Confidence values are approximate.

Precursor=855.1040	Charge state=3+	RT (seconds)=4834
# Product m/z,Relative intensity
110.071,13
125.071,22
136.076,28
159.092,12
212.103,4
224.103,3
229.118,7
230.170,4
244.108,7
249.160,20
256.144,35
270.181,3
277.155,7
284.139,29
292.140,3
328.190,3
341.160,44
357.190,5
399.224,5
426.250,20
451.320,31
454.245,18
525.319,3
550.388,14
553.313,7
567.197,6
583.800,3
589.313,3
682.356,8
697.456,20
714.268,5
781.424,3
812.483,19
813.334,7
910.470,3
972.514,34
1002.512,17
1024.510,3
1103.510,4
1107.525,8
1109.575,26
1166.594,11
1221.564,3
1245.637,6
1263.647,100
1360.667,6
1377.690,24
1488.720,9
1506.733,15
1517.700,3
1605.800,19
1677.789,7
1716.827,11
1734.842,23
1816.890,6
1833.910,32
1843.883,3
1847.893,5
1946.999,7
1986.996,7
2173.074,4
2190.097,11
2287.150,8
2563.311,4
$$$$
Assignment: LYPWGIVEVENPGHC[Carbamidomethyl]DFVK[TMTpro]
Estimated confidence: confident
Precursor mass error: -0.0 ppm; Intensity explained: 87%; Bonds covered: 17 of 18; Order not fixed by the main ion series: L1-Y2
Peak labels:
ion	m/z
y1	451.320
y2	550.388
y3	697.456
y4	812.483
y5	972.514
y6	1109.575
y7	1166.594
y7(2+)	583.800
y8	1263.647
y9	1377.690
y10	1506.733
y11	1605.800
y12	1734.842
y13	1833.910
y14	1946.999
y15(2+)	1002.512
y16	2190.097
y17	2287.150
b2	277.155
y8-H2O	1245.637
y9-NH3	1360.667
y10-H2O	1488.720
y12-H2O	1716.827
y13-NH3	1816.890
y15-NH3	1986.996
y16-NH3	2173.074
a2	249.160
prec	2563.311
NP internal	212.103
VE internal	229.118
WG internal	244.108
PW-CO internal	256.144
GIV internal	270.181
PW internal	284.139
PGH internal	292.140
PWG internal	341.160
WGI internal	357.190
GIVE internal	399.224
PWGI internal	454.245
PWGIV internal	553.313
PGHC[Carbamidomethyl]D internal	567.197
PWGIVE internal	682.356
PGHC[Carbamidomethyl]DF internal	714.268
immonium H	110.071
immonium Y	136.076
immonium W	159.092

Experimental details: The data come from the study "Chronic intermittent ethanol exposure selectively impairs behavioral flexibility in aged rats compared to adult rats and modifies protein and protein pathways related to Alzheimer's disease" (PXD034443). The biological material was derived from Rattus norvegicus. Conditions of this sample: material: hippocampus; time: young adult (8 weeks old at start); tmt mix: ethanol gavage and water gavage rats; fraction: 24. The digestion used trypsin. Mass spectrometer used: Q Exactive HF.